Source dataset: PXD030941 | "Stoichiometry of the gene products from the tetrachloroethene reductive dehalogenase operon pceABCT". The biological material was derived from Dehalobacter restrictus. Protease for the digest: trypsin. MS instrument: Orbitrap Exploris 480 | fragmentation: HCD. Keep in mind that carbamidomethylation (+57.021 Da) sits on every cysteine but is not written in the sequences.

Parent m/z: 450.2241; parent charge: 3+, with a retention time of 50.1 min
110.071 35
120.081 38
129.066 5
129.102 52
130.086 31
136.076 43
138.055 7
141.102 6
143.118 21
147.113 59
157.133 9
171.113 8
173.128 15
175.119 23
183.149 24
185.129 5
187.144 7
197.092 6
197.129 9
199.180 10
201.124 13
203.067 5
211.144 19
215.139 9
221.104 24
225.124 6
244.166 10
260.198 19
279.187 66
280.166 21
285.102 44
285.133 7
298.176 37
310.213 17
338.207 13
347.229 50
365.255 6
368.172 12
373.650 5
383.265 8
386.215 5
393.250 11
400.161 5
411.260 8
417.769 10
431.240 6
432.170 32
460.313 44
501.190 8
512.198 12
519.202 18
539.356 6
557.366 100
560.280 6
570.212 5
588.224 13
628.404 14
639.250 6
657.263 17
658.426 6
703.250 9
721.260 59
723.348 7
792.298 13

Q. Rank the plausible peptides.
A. M(+15.99)HFSSDAPLSIK (confidence 0.99)

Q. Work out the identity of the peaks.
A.
- 110.071: immonium H
- 120.081: immonium F
- 129.102: y1-H2O
- 130.086: y1-NH3
- 147.113: y1
- 173.128: int(LS-CO)
- 183.149: int(PL-CO)
- 201.124: int(LS)
- 203.067: int(SD)
- 211.144: int(PL)
- 221.104: b2-CH4SO
- 260.198: y2
- 279.187: y5++
- 280.166: int(PLS-H2O)
- 285.102: b2
- 285.133: int(HF)
- 298.176: int(PLS)
- 347.229: y3
- 368.172: b3-CH4SO
- 411.260: int(PLSI)
- 432.170: b3
- 460.313: y4
- 501.190: b4-H2O
- 519.202: b4
- 539.356: y5-H2O
- 557.366: y5
- 588.224: b5-H2O
- 628.404: y6
- 657.263: b6-CH4SO
- 703.250: b6-H2O
- 721.260: b6
- 792.298: b7

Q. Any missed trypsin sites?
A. The peptide contains none.

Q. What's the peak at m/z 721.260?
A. Peak m/z 721.260 -> b6: the first 6 residues (MHFSSD), charge 1+.